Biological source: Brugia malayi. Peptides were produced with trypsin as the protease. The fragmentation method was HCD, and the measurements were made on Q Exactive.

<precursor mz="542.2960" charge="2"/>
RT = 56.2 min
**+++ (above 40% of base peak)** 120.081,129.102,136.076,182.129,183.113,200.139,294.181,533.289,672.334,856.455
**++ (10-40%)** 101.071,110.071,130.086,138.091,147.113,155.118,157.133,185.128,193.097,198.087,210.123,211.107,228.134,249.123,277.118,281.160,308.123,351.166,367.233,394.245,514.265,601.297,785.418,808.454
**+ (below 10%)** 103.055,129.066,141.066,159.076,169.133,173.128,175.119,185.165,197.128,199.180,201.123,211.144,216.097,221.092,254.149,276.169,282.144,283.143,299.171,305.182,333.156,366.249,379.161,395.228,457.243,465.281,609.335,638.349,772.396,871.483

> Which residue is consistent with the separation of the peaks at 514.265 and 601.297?
The spacing of 87.032 matches serine (S), whose residue mass is 87.032.

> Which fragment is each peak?
147.113 = y1+ +K, 294.181 = y2+ +F, 457.243 = y3+ +Y, 514.265 = y4+ +G, 601.297 = y5+ +S, 672.334 = y6+ +A, 785.418 = y7+ +I, 856.455 = y8+ +A, 228.134 = b2+ +QV, 299.171 = b3+ +A, 129.102 = y1-H2O+, 130.086 = y1-NH3+, 276.169 = y2-H2O+, 210.123 = b2-H2O+, 211.107 = b2-NH3+, 281.160 = b3-H2O+, 282.144 = b3-NH3+, 394.245 = b4-H2O+, 395.228 = b4-NH3+, 465.281 = b5-H2O+, 609.335 = b7-H2O+, 772.396 = b8-H2O+, 101.071 = a1+, 200.139 = a2+, 533.289 = p-H2O++, 141.066 = internal AS-H2O, 157.133 = internal AI-CO, 159.076 = internal AS, 185.128 = internal AI, 193.097 = internal GY-CO, 198.087 = internal ASG-H2O, 216.097 = internal ASG, 221.092 = internal GY, 308.123 = internal SGY, 379.161 = internal ASGY, 120.081 = immonium F, 136.076 = immonium Y

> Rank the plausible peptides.
QVAIASGYFK
Conf.: 0.99

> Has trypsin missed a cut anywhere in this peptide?
Missed cleavages: none.

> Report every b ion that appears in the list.
b2 and b3.

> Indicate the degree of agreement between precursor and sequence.
Theory gives m/z 542.2953; the error is then +1.3 ppm.

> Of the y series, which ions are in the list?
y1, y2, y3, y4, y5, y6, y7 and y8.